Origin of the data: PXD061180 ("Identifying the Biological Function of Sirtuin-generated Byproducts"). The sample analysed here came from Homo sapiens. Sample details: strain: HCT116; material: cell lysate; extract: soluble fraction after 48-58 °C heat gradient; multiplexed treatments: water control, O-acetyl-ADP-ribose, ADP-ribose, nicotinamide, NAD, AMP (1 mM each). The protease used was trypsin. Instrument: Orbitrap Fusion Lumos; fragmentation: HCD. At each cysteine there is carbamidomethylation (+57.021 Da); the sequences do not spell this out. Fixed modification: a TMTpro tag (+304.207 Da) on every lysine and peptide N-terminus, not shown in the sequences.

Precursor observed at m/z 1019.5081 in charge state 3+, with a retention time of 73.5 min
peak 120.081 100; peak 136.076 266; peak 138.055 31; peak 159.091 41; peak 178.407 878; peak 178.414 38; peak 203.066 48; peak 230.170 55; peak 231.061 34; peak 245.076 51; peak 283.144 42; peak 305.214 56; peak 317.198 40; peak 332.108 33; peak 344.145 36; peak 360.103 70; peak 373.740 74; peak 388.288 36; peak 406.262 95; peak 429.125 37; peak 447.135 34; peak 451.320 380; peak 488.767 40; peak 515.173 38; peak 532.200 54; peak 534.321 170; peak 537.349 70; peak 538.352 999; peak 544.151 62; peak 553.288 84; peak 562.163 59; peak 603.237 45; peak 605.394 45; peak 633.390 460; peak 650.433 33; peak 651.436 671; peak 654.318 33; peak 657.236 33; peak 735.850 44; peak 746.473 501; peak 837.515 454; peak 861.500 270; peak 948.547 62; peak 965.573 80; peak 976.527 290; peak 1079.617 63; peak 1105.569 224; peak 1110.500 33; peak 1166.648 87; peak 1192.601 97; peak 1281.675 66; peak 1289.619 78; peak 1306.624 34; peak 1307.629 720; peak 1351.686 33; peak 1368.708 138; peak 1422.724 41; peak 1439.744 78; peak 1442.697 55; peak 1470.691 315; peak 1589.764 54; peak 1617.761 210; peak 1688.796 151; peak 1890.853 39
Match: TQVIDDESDYFASDSNQWLSK
Assignment confidence: very high, 99%
Other possibilities: none
PTMs: only the fixed ones | Precursor mass error: +3.8 ppm | Cleavages seen: 20 of 20 | Species: Homo sapiens | Order not fixed by the main ion series: none
Peak annotations: 451.320 -> y1, 538.352 -> y2, 651.436 -> y3, 837.515 -> y4, 965.573 -> y5, 1079.617 -> y6, 1166.648 -> y7, 1281.675 -> y8, 1368.708 -> y9, 1439.744 -> y10, 406.262 -> b1, 534.321 -> b2, 633.390 -> b3, 746.473 -> b4, 861.500 -> b5, 976.527 -> b6, 1105.569 -> b7, 1192.601 -> b8, 1307.629 -> b9, 1470.691 -> b10, 1617.761 -> b11, 1688.796 -> b12, 1890.853 -> b14, 948.547 -> y5-NH3, 1351.686 -> y9-NH3, 1422.724 -> y10-NH3, 1289.619 -> b9-H2O, 605.394 -> a3, 1442.697 -> a10, 1589.764 -> a11, 203.066 -> internal-SD, 231.061 -> internal-DD, 245.076 -> internal-DE, 332.108 -> internal-DES, 344.145 -> internal-IDD, 360.103 -> internal-DDE, 447.135 -> internal-DDES, 120.081 -> imm F, 136.076 -> imm Y, 159.091 -> imm W, 305.214 -> cleaved tag